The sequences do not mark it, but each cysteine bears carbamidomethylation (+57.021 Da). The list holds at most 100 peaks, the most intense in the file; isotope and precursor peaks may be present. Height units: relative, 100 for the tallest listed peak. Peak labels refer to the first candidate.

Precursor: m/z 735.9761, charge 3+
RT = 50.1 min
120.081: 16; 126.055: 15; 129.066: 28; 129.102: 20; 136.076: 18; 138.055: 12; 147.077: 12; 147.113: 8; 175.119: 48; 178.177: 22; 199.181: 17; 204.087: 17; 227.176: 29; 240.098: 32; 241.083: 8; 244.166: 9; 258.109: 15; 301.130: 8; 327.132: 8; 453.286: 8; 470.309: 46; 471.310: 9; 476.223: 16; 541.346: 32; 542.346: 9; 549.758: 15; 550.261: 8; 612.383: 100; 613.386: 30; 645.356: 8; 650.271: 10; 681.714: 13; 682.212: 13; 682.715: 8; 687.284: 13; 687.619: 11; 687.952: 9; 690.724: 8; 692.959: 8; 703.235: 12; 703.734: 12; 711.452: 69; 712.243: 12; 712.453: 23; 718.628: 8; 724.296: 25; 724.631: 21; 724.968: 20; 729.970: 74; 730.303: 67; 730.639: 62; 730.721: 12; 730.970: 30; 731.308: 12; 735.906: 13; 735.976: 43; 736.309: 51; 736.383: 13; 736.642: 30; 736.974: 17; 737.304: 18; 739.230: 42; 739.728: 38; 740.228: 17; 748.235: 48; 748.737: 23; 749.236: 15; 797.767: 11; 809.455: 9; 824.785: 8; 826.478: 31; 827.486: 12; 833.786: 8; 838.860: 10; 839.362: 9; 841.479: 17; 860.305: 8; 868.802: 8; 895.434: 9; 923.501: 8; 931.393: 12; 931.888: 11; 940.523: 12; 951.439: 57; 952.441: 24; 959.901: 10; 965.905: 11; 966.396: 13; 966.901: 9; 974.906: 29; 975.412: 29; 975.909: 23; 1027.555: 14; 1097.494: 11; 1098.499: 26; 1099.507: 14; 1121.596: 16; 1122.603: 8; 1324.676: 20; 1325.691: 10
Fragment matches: 175.119 [y_1] | 470.309 [y_4] | 541.346 [y_5] | 612.383 [y_6] | 711.452 [y_7] | 826.478 [y_8] | 940.523 [y_9] | 1027.555 [y_10] | 931.393 [y_17^2] | 974.906 [y_18^2] | 650.271 [y_18^3] | 692.959 [y_19^3] | 258.109 [b_2] | 453.286 [y_4-NH3] | 809.455 [y_8-NH3] | 923.501 [y_9-NH3] | 965.905 [y_18-H2O^2] | 240.098 [b_2-H2O] | 241.083 [b_2-NH3] | 327.132 [b_3-H2O] | 729.970 [parent-H2O^3] | 735.976 [parent^3] | 136.076 [Y immonium] | 471.310 [y_4 M+1] | 542.346 [y_5 M+1] | 613.386 [y_6 M+1] | 712.453 [y_7 M+1] | 730.303 [parent-H2O^3 M+1] | 730.639 [parent-H2O^3 M+2] | 730.970 [parent-H2O^3 M+3] | 736.309 [parent^3 M+1] | 736.642 [parent^3 M+2] | 736.974 [parent^3 M+3] | 827.486 [y_8 M+1] | 931.888 [y_17^2 M+1] | 975.412 [y_18^2 M+1] | 975.909 [y_18^2 M+2]
Putative peptide: EQSGEYECSASNDVAAPVVR plus a calcium ion in place of two protons (+37.947 Da), site not determined (fairly high, 90%)
Protein's organism: Mus musculus

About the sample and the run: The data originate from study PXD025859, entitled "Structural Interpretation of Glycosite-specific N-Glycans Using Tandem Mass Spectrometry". Proteins reduced (DTT), alkylated (iodoacetamide), trypsin digested twice, desalted on C18/HLB; intact glycopeptides enriched by Oasis MAX and/or ZIC-HILIC in different orders; some treated with exoglycosidases; LC-MS/MS on Orbitrap Fusion Lumos with stepped collision energy. Recorded for this sample: organism: Mus musculus; material: brain; treatment: hexosaminidase. enzyme=trypsin. Mass spectrometer Orbitrap Fusion Lumos, fragmentation HCD.